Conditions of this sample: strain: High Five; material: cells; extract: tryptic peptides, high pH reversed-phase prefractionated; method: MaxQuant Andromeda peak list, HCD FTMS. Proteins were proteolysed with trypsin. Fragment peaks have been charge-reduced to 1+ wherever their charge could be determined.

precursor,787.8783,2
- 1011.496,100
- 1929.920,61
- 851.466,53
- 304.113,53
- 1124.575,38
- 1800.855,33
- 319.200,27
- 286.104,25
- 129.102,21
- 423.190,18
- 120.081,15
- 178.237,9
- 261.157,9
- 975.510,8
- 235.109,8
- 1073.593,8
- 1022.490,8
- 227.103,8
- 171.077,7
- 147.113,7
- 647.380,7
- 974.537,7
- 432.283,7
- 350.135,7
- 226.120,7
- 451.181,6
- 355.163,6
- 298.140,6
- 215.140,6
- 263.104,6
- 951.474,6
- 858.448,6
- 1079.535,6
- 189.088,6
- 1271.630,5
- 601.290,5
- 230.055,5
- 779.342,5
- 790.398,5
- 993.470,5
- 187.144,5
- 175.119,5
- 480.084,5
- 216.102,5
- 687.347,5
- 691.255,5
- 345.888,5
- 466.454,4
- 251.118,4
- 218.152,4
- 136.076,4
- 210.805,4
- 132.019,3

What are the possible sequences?
TSDFLC[Carbamidomethyl]GFNTITAK
Confidence: 0.99

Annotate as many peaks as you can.
immonium F (120.08) | y1-H2O (129.10) | y1 (147.11) | b2-H2O (171.08) | internal TI-CO (187.14) | b2 (189.09) | internal TI (215.14) | y2 (218.15) | internal DF-CO (235.11) | internal DF (263.10) | b3-H2O (286.10) | b3 (304.11) | y3 (319.20) | internal SDF (350.14) | a4 (423.19) | y4 (432.28) | b4 (451.18) | y6 (647.38) | y8 (851.47) | y9-H2O (993.47) | y9 (1011.50) | y10 (1124.58) | y11 (1271.63)

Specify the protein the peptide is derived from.
Structural maintenance of chromosomes protein (LOC113499145, A0A7E5W3U5, Trichoplusia ni), residues 1129 to 1142.